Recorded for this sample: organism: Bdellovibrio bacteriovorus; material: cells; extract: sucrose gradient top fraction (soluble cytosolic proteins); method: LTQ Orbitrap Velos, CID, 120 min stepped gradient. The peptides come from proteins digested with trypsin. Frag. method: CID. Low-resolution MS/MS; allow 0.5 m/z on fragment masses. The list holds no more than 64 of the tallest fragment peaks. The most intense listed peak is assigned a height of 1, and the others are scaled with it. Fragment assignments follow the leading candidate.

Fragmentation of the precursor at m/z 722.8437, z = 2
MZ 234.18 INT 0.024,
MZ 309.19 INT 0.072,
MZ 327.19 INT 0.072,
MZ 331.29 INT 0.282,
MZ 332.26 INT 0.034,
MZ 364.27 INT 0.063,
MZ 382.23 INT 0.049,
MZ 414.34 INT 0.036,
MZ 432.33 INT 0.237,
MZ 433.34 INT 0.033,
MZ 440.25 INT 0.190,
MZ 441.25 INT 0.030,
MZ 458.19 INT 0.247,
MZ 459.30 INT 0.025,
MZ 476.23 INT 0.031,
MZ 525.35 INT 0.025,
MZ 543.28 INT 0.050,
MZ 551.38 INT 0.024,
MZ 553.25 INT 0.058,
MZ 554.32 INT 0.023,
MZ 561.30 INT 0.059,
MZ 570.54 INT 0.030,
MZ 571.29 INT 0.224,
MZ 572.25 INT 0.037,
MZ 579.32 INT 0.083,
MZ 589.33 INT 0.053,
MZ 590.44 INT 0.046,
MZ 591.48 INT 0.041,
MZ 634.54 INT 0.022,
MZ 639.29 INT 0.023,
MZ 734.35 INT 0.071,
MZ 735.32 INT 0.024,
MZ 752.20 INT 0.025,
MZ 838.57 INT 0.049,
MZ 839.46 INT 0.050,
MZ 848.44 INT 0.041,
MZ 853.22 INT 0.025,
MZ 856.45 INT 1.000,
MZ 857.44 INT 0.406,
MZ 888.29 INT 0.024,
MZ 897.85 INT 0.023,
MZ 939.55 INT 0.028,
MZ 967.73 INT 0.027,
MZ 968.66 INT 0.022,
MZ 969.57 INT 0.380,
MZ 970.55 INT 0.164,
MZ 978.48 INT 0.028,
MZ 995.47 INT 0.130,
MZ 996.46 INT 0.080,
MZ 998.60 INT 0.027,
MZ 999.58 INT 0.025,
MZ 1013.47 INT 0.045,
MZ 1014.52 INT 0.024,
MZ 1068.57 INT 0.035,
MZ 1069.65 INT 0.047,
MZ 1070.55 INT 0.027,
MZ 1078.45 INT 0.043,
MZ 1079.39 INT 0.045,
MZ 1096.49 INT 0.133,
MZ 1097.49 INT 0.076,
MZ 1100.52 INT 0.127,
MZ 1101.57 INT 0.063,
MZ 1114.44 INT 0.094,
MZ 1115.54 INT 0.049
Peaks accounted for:
- y2 +SK, 234.18
- y3 +P, 331.29
- y4 +T, 432.33
- y5 +F, 579.32
- y7 +YN, 856.45
- y8 +I, 969.57
- y9 +M, 1100.52
- b5, 476.23
- b6 +I, 589.33
- b9 +YNF, 1013.47
- b10 +T, 1114.44
- y4-H2O, 414.34
- y7-NH3, 839.46
- b4-H2O, 327.19
- b5-H2O, 458.19
- b6-H2O, 571.29
- b7-H2O, 734.35
- b8-H2O, 848.44
- b9-H2O, 995.47
- b10-H2O, 1096.49
- y4 13C, 433.34
- b5-H2O 13C, 459.30
- b6-H2O 13C, 572.25
- b7-H2O 13C, 735.32
- y7 13C, 857.44
- y8 13C, 970.55
- b9 13C, 1014.52
- y9 13C, 1101.57
- b10 13C, 1115.54
Leading candidate: EGGTMIYNFTPSK (99%)
Mods: none | Molecular formula: C64H97N15O21S | Theoretical neutral mass: 1443.6704 Da | Explained intensity: 74% | Cleavages seen: 7 of 12 | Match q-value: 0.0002 | Protein match: YkuD domain-containing protein (B9G79_01655, A0A1Z3N4G4) | Protein positions: 364-376 | Species: Bdellovibrio bacteriovorus | Neutral mass: 1443.673 Da | Stretches of unproven order: E1-T4, Y7-N8, S12-K13